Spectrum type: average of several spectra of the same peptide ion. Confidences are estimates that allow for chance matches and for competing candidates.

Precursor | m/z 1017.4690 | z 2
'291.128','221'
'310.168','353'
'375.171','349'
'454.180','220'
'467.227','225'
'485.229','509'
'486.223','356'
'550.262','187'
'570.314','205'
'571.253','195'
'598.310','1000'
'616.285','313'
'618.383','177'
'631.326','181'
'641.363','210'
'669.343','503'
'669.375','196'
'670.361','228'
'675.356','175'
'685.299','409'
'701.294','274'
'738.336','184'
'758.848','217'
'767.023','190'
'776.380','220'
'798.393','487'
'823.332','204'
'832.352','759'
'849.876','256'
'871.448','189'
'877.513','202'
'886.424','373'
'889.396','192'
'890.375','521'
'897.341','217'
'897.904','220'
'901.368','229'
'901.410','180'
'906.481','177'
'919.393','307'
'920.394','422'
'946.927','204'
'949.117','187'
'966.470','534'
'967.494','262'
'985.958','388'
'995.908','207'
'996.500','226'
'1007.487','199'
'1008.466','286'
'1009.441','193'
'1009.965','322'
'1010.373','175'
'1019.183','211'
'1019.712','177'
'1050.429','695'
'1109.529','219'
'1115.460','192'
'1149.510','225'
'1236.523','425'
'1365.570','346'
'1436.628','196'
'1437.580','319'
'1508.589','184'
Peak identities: {"310.168": "y2", "571.253": "y4", "685.299": "y5", "832.352": "y6", "919.393": "y7", "1050.429": "y8", "1149.510": "y9", "1236.523": "y10", "1365.570": "y11", "1436.628": "y12", "485.229": "b5", "598.310": "b6", "669.343": "b7", "798.393": "b8", "901.368": "y7-H2O", "467.227": "b5-H2O", "966.470": "b10-H2O", "967.494": "b10-NH3", "570.314": "a6", "641.363": "a7", "1008.466": "precursor-H2O++"}
Top candidate: AAINDIAESVMSFNM[+15.9949]NYK
Estimated confidence: 99%
Modified residues: oxidation on M15 | Bonds covered: 11 of 17

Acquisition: This sample is of Zea mays origin. Fragmentation = CID.